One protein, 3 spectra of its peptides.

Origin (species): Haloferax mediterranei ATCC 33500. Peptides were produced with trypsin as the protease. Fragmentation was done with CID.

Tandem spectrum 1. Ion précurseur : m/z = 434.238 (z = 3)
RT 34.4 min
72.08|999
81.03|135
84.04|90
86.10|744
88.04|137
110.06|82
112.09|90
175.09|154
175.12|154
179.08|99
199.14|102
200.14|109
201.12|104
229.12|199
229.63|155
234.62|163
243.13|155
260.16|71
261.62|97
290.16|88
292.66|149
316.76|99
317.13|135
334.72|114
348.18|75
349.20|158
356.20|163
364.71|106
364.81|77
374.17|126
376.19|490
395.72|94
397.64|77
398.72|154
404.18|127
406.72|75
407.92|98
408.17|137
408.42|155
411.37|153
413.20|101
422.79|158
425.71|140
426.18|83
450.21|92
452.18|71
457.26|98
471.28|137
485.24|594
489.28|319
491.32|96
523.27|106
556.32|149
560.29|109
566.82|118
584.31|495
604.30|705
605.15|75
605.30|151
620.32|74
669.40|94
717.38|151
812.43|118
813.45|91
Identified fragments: 72.08 is imm(V) | 86.10 is imm(L/I) | 88.04 is imm(D) | 112.09 is imm(R-17) | 175.12 is y1 | 201.12 is internal LS | 229.12 is internal EV | 243.13 is b4^2+ | 292.66 is b5^2+ | 349.20 is b6^2+ | 356.20 is b3 | 376.19 is y3 | 406.72 is b7^2+ | 471.28 is y4-18 | 485.24 is b4 | 489.28 is y4 | 556.32 is a5 | 584.31 is b5 | 604.30 is y5 | 717.38 is y6 | 812.43 is b7
Hits:
  ARQEVIDLSNR - 99%

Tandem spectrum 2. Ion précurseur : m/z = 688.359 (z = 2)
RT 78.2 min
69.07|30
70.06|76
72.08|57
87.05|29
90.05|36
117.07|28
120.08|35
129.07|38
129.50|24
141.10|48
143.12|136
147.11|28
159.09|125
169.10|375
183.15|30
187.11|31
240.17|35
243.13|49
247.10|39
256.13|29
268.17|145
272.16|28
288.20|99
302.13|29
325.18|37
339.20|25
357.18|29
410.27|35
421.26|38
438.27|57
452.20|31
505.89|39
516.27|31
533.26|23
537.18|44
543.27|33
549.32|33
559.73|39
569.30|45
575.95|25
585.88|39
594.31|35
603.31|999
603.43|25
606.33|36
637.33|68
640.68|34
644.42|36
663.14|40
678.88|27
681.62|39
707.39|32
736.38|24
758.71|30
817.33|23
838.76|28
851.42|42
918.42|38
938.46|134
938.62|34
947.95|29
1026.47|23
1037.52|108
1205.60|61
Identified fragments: 70.06 is imm(P) | 72.08 is imm(V) | 120.08 is imm(F) | 141.10 is internal PA-28 | 143.12 is a2 | 169.10 is internal PA | 187.11 is internal VS | 240.17 is a3 | 268.17 is b3 | 288.20 is y2 | 339.20 is b4 | 410.27 is a5 | 438.27 is b5 | 533.26 is y4-17 | 594.31 is y11-18^2+ | 603.31 is y11^2+ | 637.33 is y5 | 851.42 is y7 | 938.46 is y8 | 1037.52 is y9 | 1205.60 is y11
Hits:
  GIPAVSDVSFDIR - 90%

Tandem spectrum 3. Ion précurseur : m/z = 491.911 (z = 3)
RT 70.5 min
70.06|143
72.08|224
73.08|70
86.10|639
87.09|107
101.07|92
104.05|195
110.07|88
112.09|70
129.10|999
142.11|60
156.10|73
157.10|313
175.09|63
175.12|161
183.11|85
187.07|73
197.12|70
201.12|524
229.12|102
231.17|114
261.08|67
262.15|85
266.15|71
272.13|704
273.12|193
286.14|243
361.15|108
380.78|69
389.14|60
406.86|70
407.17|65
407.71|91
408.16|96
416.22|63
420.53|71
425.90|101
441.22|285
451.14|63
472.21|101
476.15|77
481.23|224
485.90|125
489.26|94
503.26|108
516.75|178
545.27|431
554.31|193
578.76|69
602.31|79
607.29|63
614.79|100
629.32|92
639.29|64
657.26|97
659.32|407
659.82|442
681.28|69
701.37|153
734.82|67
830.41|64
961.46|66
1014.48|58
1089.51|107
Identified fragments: 72.08 is imm(V) | 86.10 is imm(L/I) | 104.05 is imm(M) | 110.07 is imm(H) | 112.09 is imm(R-17) | 129.10 is a2 | 157.10 is b2 | 175.12 is y1 | 201.12 is internal DI-28 | 229.12 is internal DI | 272.13 is b3 | 286.14 is internal DIG | 408.16 is internal MEF | 441.22 is y3 | 481.23 is y7^2+ | 516.75 is y8^2+ | 545.27 is y9^2+ | 554.31 is y4 | 659.32 is y11^2+ | 659.82 is y11^2+ iso1 | 701.37 is y5 | 830.41 is y6 | 961.46 is y7 | 1014.48 is y8-18 | 1089.51 is y9
Hits:
  GVDIGAMEFIHER - 99%

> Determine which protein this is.
ABC transporter ATP-binding protein (rbsA, I3R4M4).

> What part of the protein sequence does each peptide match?
ARQEVIDLSNR (119-129), GIPAVSDVSFDIR (271-283), GVDIGAMEFIHER (433-445).

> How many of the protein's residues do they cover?
Out of 519 residues, 37; that is 7%.